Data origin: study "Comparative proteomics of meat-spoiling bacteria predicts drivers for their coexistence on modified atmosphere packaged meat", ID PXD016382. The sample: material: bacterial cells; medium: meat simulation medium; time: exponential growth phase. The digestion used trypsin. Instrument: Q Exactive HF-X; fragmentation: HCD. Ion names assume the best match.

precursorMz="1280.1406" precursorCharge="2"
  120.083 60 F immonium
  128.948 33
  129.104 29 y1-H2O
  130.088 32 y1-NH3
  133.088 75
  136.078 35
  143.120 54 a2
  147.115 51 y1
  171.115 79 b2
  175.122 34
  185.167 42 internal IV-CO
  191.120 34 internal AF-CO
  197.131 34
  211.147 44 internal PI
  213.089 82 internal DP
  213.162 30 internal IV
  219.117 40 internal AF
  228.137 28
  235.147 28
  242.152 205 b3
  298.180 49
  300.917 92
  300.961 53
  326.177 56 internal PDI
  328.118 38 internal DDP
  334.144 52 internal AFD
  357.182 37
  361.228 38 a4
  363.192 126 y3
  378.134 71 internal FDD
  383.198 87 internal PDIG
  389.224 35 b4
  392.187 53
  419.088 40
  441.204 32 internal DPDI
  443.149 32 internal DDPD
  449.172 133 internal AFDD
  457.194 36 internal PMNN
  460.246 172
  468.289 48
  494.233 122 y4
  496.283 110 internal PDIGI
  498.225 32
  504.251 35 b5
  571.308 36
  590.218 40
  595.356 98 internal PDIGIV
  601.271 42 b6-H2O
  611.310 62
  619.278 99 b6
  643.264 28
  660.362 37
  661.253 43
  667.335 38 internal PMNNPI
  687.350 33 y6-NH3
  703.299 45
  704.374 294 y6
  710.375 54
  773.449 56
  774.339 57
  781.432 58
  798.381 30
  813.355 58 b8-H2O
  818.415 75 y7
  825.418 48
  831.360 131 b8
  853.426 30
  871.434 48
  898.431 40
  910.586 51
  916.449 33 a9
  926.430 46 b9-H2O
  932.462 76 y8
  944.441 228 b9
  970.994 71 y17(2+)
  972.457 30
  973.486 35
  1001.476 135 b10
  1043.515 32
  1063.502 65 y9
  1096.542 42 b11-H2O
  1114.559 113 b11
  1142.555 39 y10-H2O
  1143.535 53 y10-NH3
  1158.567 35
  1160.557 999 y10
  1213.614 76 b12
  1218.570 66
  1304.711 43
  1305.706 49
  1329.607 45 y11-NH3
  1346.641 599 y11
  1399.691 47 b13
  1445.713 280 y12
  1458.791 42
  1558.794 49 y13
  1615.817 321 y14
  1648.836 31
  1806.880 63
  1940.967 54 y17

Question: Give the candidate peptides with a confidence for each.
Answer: GIAFDDPDIGIVWPMNNPIMSEK
ID confidence: 0.99

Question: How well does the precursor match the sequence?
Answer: m/z calculated: 1280.1165. Resulting error: +18.8 ppm.

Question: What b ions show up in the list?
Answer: b2, b3, b4, b5, b6, b8, b9, b10, b11, b12 and b13.